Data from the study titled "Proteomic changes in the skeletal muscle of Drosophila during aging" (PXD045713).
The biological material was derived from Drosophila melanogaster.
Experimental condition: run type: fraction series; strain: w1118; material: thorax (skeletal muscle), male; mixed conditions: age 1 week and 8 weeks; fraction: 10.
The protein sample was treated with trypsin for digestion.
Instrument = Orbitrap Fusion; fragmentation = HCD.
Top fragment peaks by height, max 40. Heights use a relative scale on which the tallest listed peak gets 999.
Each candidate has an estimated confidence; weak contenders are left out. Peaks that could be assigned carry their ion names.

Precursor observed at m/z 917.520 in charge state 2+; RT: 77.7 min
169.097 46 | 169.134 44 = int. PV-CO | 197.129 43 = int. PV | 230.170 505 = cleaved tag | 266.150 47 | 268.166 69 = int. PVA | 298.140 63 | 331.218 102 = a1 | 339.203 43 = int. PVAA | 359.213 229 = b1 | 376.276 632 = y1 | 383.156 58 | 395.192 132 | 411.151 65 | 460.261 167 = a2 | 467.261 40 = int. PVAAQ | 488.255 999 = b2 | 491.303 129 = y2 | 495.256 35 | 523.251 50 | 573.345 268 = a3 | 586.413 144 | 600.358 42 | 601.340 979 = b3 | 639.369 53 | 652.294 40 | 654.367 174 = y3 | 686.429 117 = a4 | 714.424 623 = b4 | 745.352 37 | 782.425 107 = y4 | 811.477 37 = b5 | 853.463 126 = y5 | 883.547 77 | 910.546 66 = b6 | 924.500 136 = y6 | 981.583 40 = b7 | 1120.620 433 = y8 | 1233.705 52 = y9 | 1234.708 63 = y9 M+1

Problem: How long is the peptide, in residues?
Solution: 12 residues long.

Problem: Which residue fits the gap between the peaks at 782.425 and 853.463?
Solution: The spacing comes out at 71.038. That corresponds to alanine (A), residue mass 71.037.

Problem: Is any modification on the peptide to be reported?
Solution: Yes, the peptide bears a TMT 6/10/11-plex tag on the N-terminus and a TMT 6/10/11-plex tag on K12.

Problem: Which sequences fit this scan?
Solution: (tmt)-EEIIPVAAQYDK(tmt) - 99%

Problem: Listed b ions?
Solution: b1, b2, b3, b4, b5, b6 and b7.

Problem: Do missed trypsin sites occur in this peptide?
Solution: Missed cleavages: none.

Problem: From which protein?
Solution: Medium-chain specific acyl-CoA dehydrogenase, mitochondrial (Mcad, Q9VSA3), residues 54 to 65.

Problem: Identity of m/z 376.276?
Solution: Assignment for m/z 376.276: y1, i.e. the last residue (K), charge 1+.